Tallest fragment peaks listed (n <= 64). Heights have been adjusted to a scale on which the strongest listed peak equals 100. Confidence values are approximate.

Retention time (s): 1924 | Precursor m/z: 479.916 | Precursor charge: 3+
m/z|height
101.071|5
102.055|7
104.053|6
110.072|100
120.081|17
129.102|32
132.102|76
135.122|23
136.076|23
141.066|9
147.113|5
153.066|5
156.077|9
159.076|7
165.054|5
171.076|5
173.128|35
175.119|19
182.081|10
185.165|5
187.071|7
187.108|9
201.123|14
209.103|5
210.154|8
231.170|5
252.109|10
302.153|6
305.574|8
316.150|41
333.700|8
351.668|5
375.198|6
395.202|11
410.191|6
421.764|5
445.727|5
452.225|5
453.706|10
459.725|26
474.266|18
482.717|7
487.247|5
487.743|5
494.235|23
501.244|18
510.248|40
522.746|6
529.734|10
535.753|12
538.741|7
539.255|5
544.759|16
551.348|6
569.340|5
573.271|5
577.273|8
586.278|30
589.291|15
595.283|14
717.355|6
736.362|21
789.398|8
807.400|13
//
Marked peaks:
mz,ion
132.10,y1 +L
231.17,y2 +V
201.12,b2 +LS
452.23,b5 +GGH
539.26,b6 +S
789.40,b8 +LH
395.20,b8^2+
459.73,b9^2+ +E
510.25,b10^2+ +T
501.24,b10-H2O^2+
544.76,b11-H2O^2+
595.28,b12-H2O^2+
173.13,a2
252.11,internal-GGH
102.06,imm E
110.07,imm H
Best candidate: LSGGHSLHETSTVL (confidence 0.99)
Elemental formula: C61H100N18O22
Monoisotopic mass: 1436.7260 Da
Bond coverage: 8 of 13
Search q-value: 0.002
Protein match: Filamin-C (Flnc, Q8VHX6)
Precursor neutral mass: 1436.726 Da
Specificity: one end was not made by the enzyme
Order taken from the database: L1-S2, G3-H5, L7-H8, S11-T12

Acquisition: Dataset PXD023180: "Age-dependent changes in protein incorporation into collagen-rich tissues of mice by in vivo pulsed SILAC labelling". Biological source: Mus musculus. Recorded for this sample: treatment: pulsed SILAC heavy lysine diet. The peptides result from digestion with trypsin. Tandem mass spectra were obtained by HCD.